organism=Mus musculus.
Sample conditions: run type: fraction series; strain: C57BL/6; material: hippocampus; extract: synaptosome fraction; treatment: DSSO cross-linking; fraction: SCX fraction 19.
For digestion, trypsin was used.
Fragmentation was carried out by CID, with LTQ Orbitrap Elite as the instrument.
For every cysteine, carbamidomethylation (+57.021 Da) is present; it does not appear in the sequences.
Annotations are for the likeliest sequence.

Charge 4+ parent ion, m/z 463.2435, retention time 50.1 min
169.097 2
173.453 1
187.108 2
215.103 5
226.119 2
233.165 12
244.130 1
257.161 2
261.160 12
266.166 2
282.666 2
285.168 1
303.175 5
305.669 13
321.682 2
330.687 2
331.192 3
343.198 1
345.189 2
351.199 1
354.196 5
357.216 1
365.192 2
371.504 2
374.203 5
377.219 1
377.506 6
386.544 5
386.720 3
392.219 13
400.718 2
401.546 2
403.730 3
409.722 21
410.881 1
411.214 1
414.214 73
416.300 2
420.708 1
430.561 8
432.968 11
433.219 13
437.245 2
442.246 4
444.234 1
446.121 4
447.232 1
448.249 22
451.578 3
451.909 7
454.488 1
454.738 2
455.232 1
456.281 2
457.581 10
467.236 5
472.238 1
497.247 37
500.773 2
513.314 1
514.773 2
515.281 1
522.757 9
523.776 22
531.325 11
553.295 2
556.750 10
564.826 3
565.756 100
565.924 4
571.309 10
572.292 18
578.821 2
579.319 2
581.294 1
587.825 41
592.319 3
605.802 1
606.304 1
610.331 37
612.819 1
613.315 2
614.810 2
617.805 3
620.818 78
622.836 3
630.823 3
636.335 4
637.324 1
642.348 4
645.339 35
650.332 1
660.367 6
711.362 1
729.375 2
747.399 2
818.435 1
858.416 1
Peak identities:
226.119	internal GAP
285.168	b3
305.669	b6++
345.189	b7-H2O++
354.196	b7++
365.192	b4-NH3
403.730	b8++
414.214	y11+++
451.909	y12+++
497.247	b5
522.757	y9++
572.292	y10++
592.319	b6-H2O
610.331	b6
620.818	y11++
636.335	internal PDLPVN
Proposed peptides:
1. RGAPDLPVNQEEKPGSR [85%]
2. none of these [15%]
Modifications: none | Elemental formula: C77H128N26O27 | Monoisotopic mass: 1848.9442 Da | Mass error: +0.4 ppm | Matched intensity: 37% | Bond coverage: 5 of 16 | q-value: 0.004 | From protein: Capping protein inhibiting regulator of actin like (Cracdl, E9Q3M9) | Species: Mus musculus | Order not shown by the fragments: R1-A3, P4-D5, N9-R17